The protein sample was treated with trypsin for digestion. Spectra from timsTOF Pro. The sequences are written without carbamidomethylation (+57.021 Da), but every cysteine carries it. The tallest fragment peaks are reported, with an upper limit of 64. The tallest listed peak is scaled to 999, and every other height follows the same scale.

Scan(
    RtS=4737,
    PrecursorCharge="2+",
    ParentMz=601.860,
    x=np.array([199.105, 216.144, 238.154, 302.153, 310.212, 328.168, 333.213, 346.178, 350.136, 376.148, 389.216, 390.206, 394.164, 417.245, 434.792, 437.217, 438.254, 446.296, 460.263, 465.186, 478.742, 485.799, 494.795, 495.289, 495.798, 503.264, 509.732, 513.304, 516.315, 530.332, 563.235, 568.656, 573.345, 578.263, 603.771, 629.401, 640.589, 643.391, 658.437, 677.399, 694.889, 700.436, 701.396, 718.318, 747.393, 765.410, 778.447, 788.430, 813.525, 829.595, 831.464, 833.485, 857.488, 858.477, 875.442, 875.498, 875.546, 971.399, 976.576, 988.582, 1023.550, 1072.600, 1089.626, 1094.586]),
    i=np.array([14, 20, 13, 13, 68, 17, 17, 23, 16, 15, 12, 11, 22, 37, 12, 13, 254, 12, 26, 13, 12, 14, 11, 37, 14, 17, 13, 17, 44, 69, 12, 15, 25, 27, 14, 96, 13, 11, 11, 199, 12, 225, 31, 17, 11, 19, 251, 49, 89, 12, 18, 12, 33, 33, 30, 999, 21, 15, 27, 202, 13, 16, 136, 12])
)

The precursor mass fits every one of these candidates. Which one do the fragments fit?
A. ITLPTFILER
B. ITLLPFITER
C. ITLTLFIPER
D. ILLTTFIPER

Answer: A
Compare the matched b and y ions: 9 for A, 5 for B, 5 for C and 1 for D.

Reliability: very high
Matched peaks:
310.212	b3-H2O
328.168	internal-PTF-H2O
346.178	internal-PTF
417.245	y3
438.254	y7++
494.795	y8++
513.304	y4-NH3
530.332	y4
677.399	y5
778.447	y6
857.488	y7-H2O
858.477	y7-NH3
875.498	y7
988.582	y8
1072.600	y9-NH3
1089.626	y9